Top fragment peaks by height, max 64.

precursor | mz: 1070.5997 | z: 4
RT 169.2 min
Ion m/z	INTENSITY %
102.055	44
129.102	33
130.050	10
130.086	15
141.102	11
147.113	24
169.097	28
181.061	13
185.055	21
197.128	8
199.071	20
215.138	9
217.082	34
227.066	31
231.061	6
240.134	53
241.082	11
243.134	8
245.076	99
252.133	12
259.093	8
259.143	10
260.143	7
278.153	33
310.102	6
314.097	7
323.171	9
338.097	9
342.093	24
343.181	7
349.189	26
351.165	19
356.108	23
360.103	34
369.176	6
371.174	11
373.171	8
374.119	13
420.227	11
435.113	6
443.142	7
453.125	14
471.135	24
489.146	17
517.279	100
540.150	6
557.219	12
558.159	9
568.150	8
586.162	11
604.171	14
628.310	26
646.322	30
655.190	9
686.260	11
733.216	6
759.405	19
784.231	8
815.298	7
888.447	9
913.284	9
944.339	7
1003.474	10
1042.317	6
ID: KEDS[+79.9663]DEEEDDDS[+79.9663]EEDEEDDEDEDEDEDEIEPAAMK
Estimated confidence: highly likely, 90%
Mods: phosphorylation on S4 and phosphorylation on S12; Precursor error: +0.3 ppm; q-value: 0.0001; From protein: Nucleolin (NCL, P19338); Observed mass: 4278.370 Da
Annotation:
517.279,y5
240.134,b2-18
102.055,immonium E
360.103,int(EDD)
129.102,y1-18
278.153,y2
646.322,y6
349.189,y3
628.310,y6-18
342.093,int(EDD-18)
147.113,y1
356.108,int(DEE-18)
759.405,y7
489.146,int(EEDD)
130.086,y1-17
374.119,int(DEE)
557.219,b5-98
686.260,b6-98
420.227,y4
371.174,int(PAAM)
1003.474,y9
259.143,y5^2
913.284,b7
655.190,b5
888.447,y8
784.231,b6
373.171,b3
944.339,b8-98
815.298,b7-98
260.143,y2-18
1042.317,b8
369.176,int(EPAA)

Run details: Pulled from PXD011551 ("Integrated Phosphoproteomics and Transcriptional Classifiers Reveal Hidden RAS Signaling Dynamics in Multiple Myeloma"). Biological source: Homo sapiens. Conditions of this sample: health: multiple myeloma; strain: MM.1S; extract: phosphopeptide enrichment (Fe3+-IMAC). Digestion enzyme: trypsin. The peptide ions were fragmented by HCD; the mass spectrometer was Q Exactive Plus.